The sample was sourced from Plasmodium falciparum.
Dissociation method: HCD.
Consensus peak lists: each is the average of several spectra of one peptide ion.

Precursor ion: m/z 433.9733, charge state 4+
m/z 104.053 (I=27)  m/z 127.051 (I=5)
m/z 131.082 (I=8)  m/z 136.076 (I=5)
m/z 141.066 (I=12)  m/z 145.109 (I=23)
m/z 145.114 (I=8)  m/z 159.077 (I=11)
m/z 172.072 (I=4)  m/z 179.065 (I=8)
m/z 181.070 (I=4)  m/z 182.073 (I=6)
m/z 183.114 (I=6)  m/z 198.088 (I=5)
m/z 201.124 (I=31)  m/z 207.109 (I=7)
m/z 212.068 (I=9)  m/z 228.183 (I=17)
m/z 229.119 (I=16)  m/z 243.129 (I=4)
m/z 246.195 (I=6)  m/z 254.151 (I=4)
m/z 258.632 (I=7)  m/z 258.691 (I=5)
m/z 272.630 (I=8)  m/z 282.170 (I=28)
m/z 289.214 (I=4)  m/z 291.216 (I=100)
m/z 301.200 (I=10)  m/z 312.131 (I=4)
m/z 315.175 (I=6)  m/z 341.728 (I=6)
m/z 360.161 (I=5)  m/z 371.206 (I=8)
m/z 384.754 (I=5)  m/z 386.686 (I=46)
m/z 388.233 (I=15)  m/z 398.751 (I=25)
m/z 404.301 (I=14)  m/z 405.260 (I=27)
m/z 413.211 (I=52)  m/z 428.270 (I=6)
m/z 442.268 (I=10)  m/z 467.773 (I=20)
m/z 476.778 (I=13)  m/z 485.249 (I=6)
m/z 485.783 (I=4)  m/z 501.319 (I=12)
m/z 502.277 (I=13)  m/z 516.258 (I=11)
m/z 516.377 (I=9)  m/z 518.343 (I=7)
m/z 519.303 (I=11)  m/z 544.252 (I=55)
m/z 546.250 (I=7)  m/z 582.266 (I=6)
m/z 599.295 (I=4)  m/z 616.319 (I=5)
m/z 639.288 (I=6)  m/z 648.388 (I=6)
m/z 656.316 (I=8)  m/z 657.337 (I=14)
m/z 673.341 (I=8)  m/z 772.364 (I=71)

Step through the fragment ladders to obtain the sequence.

Charge 4+ and m/z 433.9733 put the neutral mass of the precursor at 1731.864 Da.

Here is the y series, read from the C-terminus and starting from water plus a proton (19.018):
y1 291.216: +272.198 = K(+144.10)
y2 405.260: +114.044 = N
y3 519.303: +114.043 = N
Spacing between the final y ion and MH+: 1213.57 = an unresolved gap

The b series is read from the N-terminus and starts from a proton (1.007):
b1 282.170: +281.163 = H with the terminal +144.10
b2 413.211: +131.041 = M
b3 544.252: +131.041 = M
b4 657.337: +113.085 = L/I
b5 772.364: +115.027 = D

Given the precursor mass, the b ion at 772.364 and the y ion at 519.303 break bonds that are 442.21 apart: an unresolved gap

From these steps alone: [iTRAQ4plex]-HMMLD[gap 442.21]NNK[iTRAQ4plex]. I and L are not distinguished.

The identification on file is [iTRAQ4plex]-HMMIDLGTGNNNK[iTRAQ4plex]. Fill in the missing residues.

LGTGN weighs 442.218, for the gap of 442.21.
The peptide's calculated mass is 1731.864 Da.

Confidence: confident, 99%
Peak annotations: 104.053 (imm M), 131.082 (internal GT-28), 141.066 (internal GT-18), 145.109 (whole tag), 159.077 (internal GT), 172.072 (internal GN), 201.124 (internal ID-28), 207.109 (b2^2), 229.119 (internal ID), 272.630 (b3^2), 282.170 (b1), 291.216 (y1), 360.161 (internal MID), 386.686 (b5^2), 388.233 (y2-17), 405.260 (y2), 413.211 (b2), 502.277 (y3-17), 516.258 (a3), 519.303 (y3), 544.252 (b3), 616.319 (y4-17), 657.337 (b4), 673.341 (y5-17), 772.364 (b5)